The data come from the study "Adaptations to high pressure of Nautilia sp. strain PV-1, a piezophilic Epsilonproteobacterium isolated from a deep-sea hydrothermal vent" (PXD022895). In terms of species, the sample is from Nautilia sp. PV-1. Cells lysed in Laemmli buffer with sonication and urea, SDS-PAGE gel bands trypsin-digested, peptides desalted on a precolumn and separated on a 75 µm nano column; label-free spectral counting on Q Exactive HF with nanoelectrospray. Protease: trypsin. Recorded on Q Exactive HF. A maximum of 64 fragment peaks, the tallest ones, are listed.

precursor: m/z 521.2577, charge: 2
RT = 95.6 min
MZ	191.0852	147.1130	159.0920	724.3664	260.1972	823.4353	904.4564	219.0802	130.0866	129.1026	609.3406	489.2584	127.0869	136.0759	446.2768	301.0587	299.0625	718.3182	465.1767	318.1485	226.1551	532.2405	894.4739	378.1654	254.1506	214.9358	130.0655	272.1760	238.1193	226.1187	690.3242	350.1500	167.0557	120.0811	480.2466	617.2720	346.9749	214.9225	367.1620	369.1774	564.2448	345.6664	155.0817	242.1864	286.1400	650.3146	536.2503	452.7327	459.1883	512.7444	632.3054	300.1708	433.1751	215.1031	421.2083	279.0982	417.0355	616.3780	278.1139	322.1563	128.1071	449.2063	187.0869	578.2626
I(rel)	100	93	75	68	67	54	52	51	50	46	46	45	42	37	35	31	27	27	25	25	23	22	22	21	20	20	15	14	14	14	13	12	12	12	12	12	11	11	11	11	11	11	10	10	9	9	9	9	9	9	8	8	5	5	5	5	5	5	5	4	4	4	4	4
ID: M(+15.99)AVDYWLK (0.99)
Modifications: oxidation on M1
Chemical formula: C49H72N10O13S
Precursor mass error: +0.7 ppm
Intensity explained: 72%
Protein match: peptidylprolyl isomerase (NAMH_0627, B9L8T5)
Protein positions: 112-119
Residues the ladder does not order: none
Identified fragments:
y1-18	129.1026
y1-17	130.0866
Y immonium	136.0759
y1	147.1130
b2-64	155.0817
W immonium	159.0920
a2	191.0852
internal-VD	215.1031
b2	219.0802
y2-18	242.1864
b3-64	254.1506
y2	260.1972
internal-WL-28	272.1760
internal-DY	279.0982
internal-AVD	286.1400
internal-WL	300.1708
b3	318.1485
internal-YW-28	322.1563
internal-YW	350.1500
b4-64	369.1774
internal-VDY	378.1654
b4	433.1751
y3	446.2768
internal-AVDY	449.2063
internal-DYW	465.1767
prec-64^2	489.2584
prec-17^2	512.7444
b5-64	532.2405
internal-VDYW	564.2448
internal-DYWL	578.2626
y4	609.3406
b6-64	718.3182
y5	724.3664
y6	823.4353
y7	894.4739